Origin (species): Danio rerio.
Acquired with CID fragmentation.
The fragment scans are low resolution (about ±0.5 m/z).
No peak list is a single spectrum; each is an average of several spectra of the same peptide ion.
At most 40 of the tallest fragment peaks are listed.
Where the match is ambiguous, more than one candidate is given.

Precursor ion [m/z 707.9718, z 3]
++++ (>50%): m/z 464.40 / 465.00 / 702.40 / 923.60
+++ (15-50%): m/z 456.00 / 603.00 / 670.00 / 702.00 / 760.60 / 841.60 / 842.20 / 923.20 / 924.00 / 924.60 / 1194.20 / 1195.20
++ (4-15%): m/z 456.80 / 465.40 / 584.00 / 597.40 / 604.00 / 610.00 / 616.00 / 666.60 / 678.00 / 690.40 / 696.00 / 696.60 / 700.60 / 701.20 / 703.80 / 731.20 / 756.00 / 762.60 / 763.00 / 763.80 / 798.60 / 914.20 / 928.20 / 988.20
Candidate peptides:
#1 FEYSAWHSGEPNNGGNAER (confidence 90%)
Elemental formula: C91H124N28O32
Cleavages seen: 8 of 18
Assignments: 464.40 y(9)²⁺; 923.60 y(17)²⁺; 702.00 precursor-H2O³⁺; 1194.20 b(10); 1195.20 b(10) 13C; 841.60 y(16)²⁺; 603.00 y(6); 760.60 b(13)²⁺; 670.00 y(13)²⁺; 928.20 y(9); 763.00 y(14)²⁺; 988.20 y(18)²⁺; 616.00 y(17)³⁺; 798.60 y(15)²⁺; 597.40 b(10)²⁺; 604.00 y(6) 13C